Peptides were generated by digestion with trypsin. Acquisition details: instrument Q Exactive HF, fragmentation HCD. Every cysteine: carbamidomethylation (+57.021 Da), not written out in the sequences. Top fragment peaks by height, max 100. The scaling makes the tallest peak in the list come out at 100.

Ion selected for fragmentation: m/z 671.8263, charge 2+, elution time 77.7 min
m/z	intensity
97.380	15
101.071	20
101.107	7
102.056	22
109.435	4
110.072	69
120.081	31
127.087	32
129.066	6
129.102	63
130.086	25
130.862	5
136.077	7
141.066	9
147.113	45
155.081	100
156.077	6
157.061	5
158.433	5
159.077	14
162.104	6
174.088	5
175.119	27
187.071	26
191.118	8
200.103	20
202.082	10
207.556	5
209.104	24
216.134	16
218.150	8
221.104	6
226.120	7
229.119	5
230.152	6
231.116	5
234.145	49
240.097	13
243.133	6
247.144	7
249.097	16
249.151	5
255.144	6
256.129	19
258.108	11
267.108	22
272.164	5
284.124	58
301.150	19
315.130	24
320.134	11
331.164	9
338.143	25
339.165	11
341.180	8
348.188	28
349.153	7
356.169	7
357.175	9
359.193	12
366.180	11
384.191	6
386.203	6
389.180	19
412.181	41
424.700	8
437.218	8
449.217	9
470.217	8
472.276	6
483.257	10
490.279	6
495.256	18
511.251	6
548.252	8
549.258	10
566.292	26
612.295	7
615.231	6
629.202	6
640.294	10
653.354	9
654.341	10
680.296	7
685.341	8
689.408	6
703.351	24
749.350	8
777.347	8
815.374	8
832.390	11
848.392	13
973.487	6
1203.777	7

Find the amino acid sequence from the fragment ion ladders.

In neutral form, the 2+ precursor at m/z 671.8263 has a mass of 1341.638 Da.

The y ladder begins at 19.018 (water plus a proton) and is read from the C-terminus:
y1 147.113: +128.095 = K
y2 234.145: +87.032 = S
y3 348.188: +114.043 = N
y4 495.256: +147.068 = F
y5 566.292: +71.036 = A
y6 703.351: +137.059 = H
y7 832.390: +129.039 = E
The whole peptide (MH+) lies 510.26 above the last y ion, matching residues left unassigned

The b series is read from the N-terminus and starts from a proton (1.007):
b2 155.081: +154.074 = a gap consistent with G + P
b3 284.124: +129.043 = E
b4 412.181: +128.057 = Q
b5 511.251: +99.070 = V
b6 640.294: +129.043 = E
b7 777.347: +137.053 = H
b8 848.392: +71.045 = A

These steps get as far as <gap 154.074>EQVEHAFNSK, leaving the gaps open.

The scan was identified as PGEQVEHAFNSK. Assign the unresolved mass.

- PG: calculated 154.074, observed 154.074
Its calculated mass is 1341.631 Da, and the precursor gives 1341.638.

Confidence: 99%
Assigned peaks: 147.11 (y1), 234.15 (y2), 348.19 (y3), 495.26 (y4), 566.29 (y5), 703.35 (y6), 832.39 (y7), 155.08 (b2), 284.12 (b3), 412.18 (b4), 511.25 (b5), 640.29 (b6), 777.35 (b7), 389.18 (b7^2), 848.39 (b8), 424.70 (b8^2), 129.10 (y1-18), 130.09 (y1-17), 216.13 (y2-18), 331.16 (y3-17), 685.34 (y6-18), 815.37 (y7-17), 127.09 (a2), 256.13 (a3), 483.26 (a5), 612.30 (a6), 159.08 (int(GE-28)), 174.09 (int(NS-28)), 187.07 (int(GE)), 202.08 (int(NS)), 209.10 (int(HA)), 229.12 (int(VE)), 240.10 (int(EQ-18)), 249.10 (int(EH-18)), 258.11 (int(EQ)), 267.11 (int(EH)), 315.13 (int(GEQ)), 320.13 (int(EHA-18)), 338.14 (int(EHA)), 339.17 (int(EQV-18)), 349.15 (int(FNS)), 356.17 (int(HAF)), 357.18 (int(EQV)), 366.18 (int(VEH)), 470.22 (int(HAFN)), 101.07 (imm. Q), 101.11 (imm. K), 102.06 (imm. E), 110.07 (imm. H), 120.08 (imm. F)